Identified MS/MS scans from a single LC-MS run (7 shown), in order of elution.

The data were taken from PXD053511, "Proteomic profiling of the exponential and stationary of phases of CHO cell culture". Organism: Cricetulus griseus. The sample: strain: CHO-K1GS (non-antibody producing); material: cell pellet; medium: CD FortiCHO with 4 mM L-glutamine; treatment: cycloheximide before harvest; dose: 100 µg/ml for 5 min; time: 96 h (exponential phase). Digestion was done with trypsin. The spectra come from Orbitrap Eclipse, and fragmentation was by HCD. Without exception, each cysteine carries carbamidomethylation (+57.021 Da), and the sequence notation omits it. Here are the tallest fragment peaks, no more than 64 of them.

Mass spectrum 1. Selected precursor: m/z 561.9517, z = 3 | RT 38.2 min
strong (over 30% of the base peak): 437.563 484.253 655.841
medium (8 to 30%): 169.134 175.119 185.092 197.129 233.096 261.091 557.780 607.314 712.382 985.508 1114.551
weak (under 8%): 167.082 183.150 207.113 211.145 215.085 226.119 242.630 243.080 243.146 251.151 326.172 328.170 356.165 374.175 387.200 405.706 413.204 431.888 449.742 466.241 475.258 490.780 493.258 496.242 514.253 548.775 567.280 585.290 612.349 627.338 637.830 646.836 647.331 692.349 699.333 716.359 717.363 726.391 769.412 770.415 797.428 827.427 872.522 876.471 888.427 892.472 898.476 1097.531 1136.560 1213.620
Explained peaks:
y12++	655.841
y12+++	437.563
y4	484.253
b2	261.091
y10++	557.780
a2	233.096
y11++	607.314
y13++	712.382
int. PV-CO	169.134
y10	1114.551
y9	985.508
y1	175.119
int. PV	197.129
int. PVE	326.172
y9++	493.258
y7	797.428
y12-NH3++	647.331
y6	726.391
b2-H2O	243.080
y4++	242.630
y8	898.476
y12-H2O++	646.836
y5	612.349
y10-H2O++	548.775
y3	387.200
y11	1213.620
y13+++	475.258
int. PVES	413.204
int. PVESTA	585.290
b3-H2O	356.165
int. LP	211.145
b3	374.175
int. LP-CO	183.150
y4-H2O	466.241
y8++	449.742
y10-NH3	1097.531
int. NK	243.146
int. PVEST	514.253
Possible identities:
  EMLPVESTANKPPDR, very strong

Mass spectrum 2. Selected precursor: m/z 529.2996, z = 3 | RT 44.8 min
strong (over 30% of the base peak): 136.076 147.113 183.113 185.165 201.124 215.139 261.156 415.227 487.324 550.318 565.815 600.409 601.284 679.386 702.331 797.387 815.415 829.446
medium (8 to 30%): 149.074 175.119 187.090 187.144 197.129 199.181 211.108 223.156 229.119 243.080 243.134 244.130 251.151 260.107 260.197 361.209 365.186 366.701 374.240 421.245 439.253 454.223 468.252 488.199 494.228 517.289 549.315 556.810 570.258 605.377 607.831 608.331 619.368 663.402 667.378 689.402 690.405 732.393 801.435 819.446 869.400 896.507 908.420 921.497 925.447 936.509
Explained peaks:
a2	201.124
y4	487.324
y2	261.156
y12++	679.386
y5	600.409
y1	147.113
b8-H2O	869.400
b2	229.119
y3	374.240
b2-H2O	211.108
y2-NH3	244.130
Possible identities:
  EVDTAKENVILINK, strong

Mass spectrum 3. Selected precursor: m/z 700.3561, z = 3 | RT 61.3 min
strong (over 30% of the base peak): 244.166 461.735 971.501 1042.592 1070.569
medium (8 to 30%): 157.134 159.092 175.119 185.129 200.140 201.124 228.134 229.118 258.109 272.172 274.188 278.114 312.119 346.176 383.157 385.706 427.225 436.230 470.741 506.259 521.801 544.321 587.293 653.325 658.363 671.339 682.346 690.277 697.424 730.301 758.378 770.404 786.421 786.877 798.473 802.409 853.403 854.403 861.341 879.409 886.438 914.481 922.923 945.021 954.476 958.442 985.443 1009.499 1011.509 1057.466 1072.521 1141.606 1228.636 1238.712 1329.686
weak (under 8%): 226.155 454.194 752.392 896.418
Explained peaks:
y9	1042.592
y2	244.166
y6	697.424
y9++	521.801
b9	861.341
y11	1238.712
y7	798.473
b8	730.301
b11	1057.466
y2-H2O	226.155
Possible identities:
  AAGDASQEMPVPFTPEVKPK, strong
Probable co-eluting peptide: QEAAASLVTSAVGQQNGNVVR (3+), giving y1 175.119, b2 258.109, y2 274.188, y5 544.321, y6 658.363, b7 671.339, b8 770.404, y7 786.421, y8 914.481, y9 971.501, y10 1070.569, y11 1141.606, y12 1228.636, y13 1329.686

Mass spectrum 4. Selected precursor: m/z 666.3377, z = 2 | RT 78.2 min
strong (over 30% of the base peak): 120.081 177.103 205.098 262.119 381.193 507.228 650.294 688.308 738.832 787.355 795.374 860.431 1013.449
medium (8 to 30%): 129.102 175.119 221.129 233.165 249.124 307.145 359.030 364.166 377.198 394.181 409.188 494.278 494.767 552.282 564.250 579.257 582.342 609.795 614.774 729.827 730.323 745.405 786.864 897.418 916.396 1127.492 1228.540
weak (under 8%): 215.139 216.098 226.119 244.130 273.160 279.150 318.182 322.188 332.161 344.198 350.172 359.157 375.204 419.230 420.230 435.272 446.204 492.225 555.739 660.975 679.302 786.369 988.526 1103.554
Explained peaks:
y7	860.431
y9++	552.282
y1	175.119
y8++	494.767
y9	1103.554
y8	988.526
Possible identities:
  EVDKEPMTLNR, strong
Probable co-eluting peptide: GFGFITFTNPEHASDAMR (3+), giving b2 205.098, b3 262.119, y3 377.198, b4 409.188, y4 492.225, y5 579.257, y6 650.294, y7 787.355, y8 916.396, y9 1013.449, y10 1127.492, y11 1228.540

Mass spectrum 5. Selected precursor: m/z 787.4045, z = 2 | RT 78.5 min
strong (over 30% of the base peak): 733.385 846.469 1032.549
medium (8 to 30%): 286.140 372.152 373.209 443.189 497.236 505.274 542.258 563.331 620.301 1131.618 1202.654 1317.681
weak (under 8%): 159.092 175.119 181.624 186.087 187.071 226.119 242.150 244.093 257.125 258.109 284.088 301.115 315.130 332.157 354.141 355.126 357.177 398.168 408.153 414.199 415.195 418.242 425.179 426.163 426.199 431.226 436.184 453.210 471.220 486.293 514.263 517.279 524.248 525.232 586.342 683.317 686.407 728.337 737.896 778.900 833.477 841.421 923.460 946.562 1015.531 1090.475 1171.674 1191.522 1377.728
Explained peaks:
y9	1032.549
y8	846.469
y7	733.385
y10	1131.618
y5	505.274
y6	620.301
b5	443.189
b4	372.152
b6	542.258
y12	1317.681
y11	1202.654
int. DAV	286.140
y1	175.119
b3	257.125
int. QD	244.093
b5-NH3	426.163
int. GQD	301.115
b8	841.421
b7	728.337
a6	514.263
b6-NH3	525.232
int. QDA	315.130
y4	418.242
a5	415.195
b4-H2O	354.141
b5-H2O	425.179
b4-NH3	355.126
int. DA	187.071
b6-H2O	524.248
int. GQ	186.087
int. QDAV	414.199
imm. W	159.092
y9-NH3	1015.531
Possible identities:
  AGQDAVWLLDSGSVR, very strong
Probable co-eluting peptide: KIEEAMDGSETPQLFTVLPEK (3+), giving y3 373.209, y4 486.293, y6 686.407, y7 833.477, y8 946.562, b10 1090.475, y10 1171.674, b11 1191.522

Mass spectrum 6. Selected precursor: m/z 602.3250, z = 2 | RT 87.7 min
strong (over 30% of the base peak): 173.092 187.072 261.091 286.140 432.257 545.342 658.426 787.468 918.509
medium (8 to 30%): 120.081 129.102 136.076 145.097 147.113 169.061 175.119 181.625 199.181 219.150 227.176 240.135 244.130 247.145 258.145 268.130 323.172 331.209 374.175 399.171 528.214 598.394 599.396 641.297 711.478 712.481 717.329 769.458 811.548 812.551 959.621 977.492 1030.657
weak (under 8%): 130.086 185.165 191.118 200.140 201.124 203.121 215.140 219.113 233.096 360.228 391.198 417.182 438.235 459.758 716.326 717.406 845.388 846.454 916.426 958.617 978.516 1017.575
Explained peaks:
y8	918.509
y6	658.426
y7	787.468
y5	545.342
y4	432.257
b2	187.072
b3	286.140
int. ME	261.091
y3	331.209
b5-H2O	528.214
y1	175.119
b4-H2O	399.171
b3-H2O	268.130
a3	258.145
b2-H2O	169.061
int. MEL	374.175
y7-H2O	769.458
int. LL	227.176
int. LL-CO	199.181
b6-H2O	641.297
y8++	459.758
y9	1017.575
int. ME-CO	233.096
int. LT	215.140
b4	417.182
Possible identities:
  EGVMELLTGVR, very strong
Probable co-eluting peptide: TAAFVLPILQK (2+), giving y1 147.113, b2 173.092, b3 244.130, b4 391.198, y5 598.394, y6 711.478

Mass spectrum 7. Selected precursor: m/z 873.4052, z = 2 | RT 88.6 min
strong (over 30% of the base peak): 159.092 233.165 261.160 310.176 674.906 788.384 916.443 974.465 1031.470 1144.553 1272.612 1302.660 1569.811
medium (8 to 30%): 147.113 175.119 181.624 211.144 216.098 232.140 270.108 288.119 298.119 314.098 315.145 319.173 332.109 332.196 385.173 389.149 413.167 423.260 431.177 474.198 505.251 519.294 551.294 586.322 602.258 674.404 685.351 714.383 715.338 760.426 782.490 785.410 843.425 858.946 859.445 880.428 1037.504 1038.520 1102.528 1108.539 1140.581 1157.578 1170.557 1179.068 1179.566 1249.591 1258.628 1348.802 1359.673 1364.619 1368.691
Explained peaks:
y6	788.384
y9	1144.553
y8	1031.470
y7	916.443
y10	1272.612
imm. W	159.092
y1	175.119
y3	319.173
y4	505.251
b3-H2O	270.108
b3	288.119
b5	602.258
b4	474.198
y2	232.140
b6	715.338
Possible identities:
  ASEWQLDQPWWSGR, very strong
Probable co-eluting peptide: ESDVLSQAAFPLTTTENSLSHLEK (3+), giving y1 147.113, b3 332.109, b4 431.177, y10 1157.578, b12 1258.628, b13 1359.673, y14 1569.811